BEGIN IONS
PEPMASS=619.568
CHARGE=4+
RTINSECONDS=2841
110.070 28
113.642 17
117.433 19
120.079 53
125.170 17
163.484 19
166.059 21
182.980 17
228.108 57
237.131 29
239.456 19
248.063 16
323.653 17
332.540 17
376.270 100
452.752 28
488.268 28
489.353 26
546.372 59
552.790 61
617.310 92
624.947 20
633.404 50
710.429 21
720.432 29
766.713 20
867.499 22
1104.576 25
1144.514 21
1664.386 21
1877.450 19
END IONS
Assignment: VHGLRNVQAEEM[Oxidation]VEFSSGLK[TMT6plex] [confident]
Chemical formula: C104[13C]4H176N29[15N]O34S
Intensity explained: 64%
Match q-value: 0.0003
Precursor neutral mass: 2474.243 Da
Fragment ions: imm H = 110.070 | imm F = 120.079 | b2 = 237.131 | y1 = 376.270 | b8^2 = 452.752 | b9^2 = 488.268 | y2 = 489.353 | y3 = 546.372 | b10^2 = 552.790 | b11^2 = 617.310 | y4 = 633.404 | y5 = 720.432 | y6 = 867.499 | b10 = 1104.576

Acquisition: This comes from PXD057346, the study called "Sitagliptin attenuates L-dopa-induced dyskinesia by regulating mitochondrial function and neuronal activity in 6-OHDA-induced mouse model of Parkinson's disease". The sample is from Mus musculus. Proteins were subjected to digestion with trypsin. Fragmentation by HCD; spectra measured on Orbitrap Exploris 240.